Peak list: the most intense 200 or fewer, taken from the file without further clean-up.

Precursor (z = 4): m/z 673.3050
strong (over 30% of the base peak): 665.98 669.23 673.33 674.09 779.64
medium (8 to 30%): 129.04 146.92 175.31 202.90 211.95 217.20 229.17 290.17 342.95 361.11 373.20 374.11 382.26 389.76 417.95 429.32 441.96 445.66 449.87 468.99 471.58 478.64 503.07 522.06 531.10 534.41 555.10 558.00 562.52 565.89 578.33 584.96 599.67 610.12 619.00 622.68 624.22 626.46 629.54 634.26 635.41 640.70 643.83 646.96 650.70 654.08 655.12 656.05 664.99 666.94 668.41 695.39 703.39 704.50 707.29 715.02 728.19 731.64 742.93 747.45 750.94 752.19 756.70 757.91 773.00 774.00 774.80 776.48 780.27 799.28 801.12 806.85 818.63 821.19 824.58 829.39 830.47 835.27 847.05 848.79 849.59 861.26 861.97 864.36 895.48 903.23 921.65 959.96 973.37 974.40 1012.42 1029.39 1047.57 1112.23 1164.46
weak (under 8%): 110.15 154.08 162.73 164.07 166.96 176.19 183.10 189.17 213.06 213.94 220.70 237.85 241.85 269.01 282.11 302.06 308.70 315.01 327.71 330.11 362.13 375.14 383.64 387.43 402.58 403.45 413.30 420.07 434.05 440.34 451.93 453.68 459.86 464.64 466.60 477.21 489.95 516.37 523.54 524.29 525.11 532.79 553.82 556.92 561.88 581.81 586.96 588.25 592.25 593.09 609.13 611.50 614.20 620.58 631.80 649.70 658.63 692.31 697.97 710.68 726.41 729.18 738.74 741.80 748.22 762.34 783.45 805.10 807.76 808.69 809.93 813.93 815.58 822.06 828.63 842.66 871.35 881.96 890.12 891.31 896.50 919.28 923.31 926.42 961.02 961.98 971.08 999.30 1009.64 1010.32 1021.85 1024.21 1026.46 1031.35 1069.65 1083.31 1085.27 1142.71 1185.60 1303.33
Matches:
  GPGLSIC[Carbamidomethyl]SLC[Carbamidomethyl]VDAYHPDC[Carbamidomethyl]N[Deamidated]DPTLK (65%)
  GPGLSIC[Carbamidomethyl]SLC[Carbamidomethyl]VDAYHPDC[Carbamidomethyl]NDPTLK at M+1 (10%)
The 1 Da shift has two readings: isotope or deamidation.
Measured neutral mass: 2689.191 Da
Labelled peaks for the leading candidate:
- 110.15: H immonium
- 361.11: y3
- 362.13: y3 M+1
- 665.98: b13 2+
- 747.45: b14 2+
- 774.00: y13 2+
- 864.36: b16 2+
- 959.96: y16 2+

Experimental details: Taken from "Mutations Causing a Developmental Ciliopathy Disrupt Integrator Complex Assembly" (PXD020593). The study's record names Drosophila melanogaster and Homo sapiens. Experimental condition: strain: S2. The digest was prepared with trypsin. The spectra were recorded on Orbitrap Fusion. Fragment tolerance: 0.5 m/z.